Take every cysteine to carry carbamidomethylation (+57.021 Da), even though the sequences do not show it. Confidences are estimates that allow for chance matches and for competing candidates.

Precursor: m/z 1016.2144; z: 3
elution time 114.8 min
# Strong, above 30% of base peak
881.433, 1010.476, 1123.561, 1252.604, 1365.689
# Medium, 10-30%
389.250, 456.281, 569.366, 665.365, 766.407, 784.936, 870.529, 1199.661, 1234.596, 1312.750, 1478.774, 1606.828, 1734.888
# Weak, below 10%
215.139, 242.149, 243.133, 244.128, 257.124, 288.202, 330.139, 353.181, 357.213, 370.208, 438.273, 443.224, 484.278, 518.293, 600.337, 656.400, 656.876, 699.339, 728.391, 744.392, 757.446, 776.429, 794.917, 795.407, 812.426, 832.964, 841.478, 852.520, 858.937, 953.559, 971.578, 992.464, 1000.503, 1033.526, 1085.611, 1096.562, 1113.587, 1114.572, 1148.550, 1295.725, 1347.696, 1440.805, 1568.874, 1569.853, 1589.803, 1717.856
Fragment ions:
m/z 288.202: y2
m/z 389.250: y3
m/z 518.293: y4
m/z 665.365: y5
m/z 766.407: y6
m/z 881.433: y7
m/z 1010.476: y8
m/z 1123.561: y9
m/z 1252.604: y10
m/z 1365.689: y11
m/z 1478.774: y12
m/z 1606.828: y13
m/z 1734.888: y14
m/z 357.213: b3
m/z 456.281: b4
m/z 569.366: b5
m/z 656.400: b6
m/z 757.446: b7
m/z 870.529: b8
m/z 971.578: b9
m/z 1085.611: b10
m/z 1199.661: b11
m/z 600.337: b11^2+
m/z 1312.750: b12
m/z 656.876: b12^2+
m/z 1440.805: b13
m/z 1568.874: b14
m/z 784.936: b14^2+
m/z 841.478: b15^2+
m/z 992.464: y8-H2O
m/z 1234.596: y10-H2O
m/z 1589.803: y13-NH3
m/z 794.917: y13-H2O^2+
m/z 795.407: y13-NH3^2+
m/z 1717.856: y14-NH3
m/z 858.937: y14-H2O^2+
m/z 438.273: b4-H2O
m/z 852.520: b8-H2O
m/z 953.559: b9-H2O
m/z 1295.725: b12-NH3
m/z 776.429: b14-NH3^2+
m/z 832.964: b15-NH3^2+
m/z 215.139: internal-TI
m/z 242.149: internal-IQ
m/z 243.133: internal-IE
m/z 244.128: internal-DK
m/z 257.124: internal-QQ
m/z 330.139: internal-TNN
m/z 370.208: internal-IQQ
m/z 443.224: internal-ITNN
m/z 484.278: internal-QIIE
Candidates, best first:
* IDKVISTITNNIQQIIEIEDTFETLR (confidence 99%)
Mods: none
Formula: C134H224N34O46
Calculated monoisotopic mass: 3045.6234 Da
Error: -0.7 ppm
Intensity explained: 92%
Bonds covered: 22 of 25
From protein: Transforming growth factor-beta-induced protein ig-h3 (TGFBI, Q15582)
Residues: 232-257
Residues whose order the peaks leave open: I1-K3, L25-R26

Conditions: The sample originates from Homo sapiens. Conditions of this sample: material: lung tissue; clinical group: adjacent non-malignant lung tissue; method: nanoLC-MS/MS, Q Exactive Plus, data-dependent, label-free. Precursors were fragmented using HCD.